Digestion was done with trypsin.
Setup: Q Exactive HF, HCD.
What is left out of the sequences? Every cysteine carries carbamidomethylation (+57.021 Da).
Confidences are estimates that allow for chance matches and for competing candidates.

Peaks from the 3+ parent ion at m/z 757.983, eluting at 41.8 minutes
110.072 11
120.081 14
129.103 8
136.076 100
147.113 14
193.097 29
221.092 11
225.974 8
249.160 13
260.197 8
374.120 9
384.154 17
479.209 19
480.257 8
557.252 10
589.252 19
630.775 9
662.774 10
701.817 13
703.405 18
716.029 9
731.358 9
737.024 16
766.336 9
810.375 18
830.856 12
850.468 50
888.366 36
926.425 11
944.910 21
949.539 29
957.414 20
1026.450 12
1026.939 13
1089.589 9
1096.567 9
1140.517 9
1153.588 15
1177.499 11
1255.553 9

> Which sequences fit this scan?
GYYLDEEFDDVEDKDTYR (very likely)

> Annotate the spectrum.
120.081 imm. F, 136.076 imm. Y, 193.097 a2, 221.092 b2, 374.120 DEE internal, 384.154 b3, 701.817 y11(2+), 766.336 y12(2+), 830.856 y13(2+), 888.366 y14(2+), 926.425 y7, 944.910 y15(2+), 1026.450 y16(2+), 1140.517 y9, 1255.553 y10

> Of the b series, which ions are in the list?
b2 and b3.

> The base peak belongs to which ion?
Assignment for m/z 136.076: imm. Y, i.e. the immonium ion of tyrosine.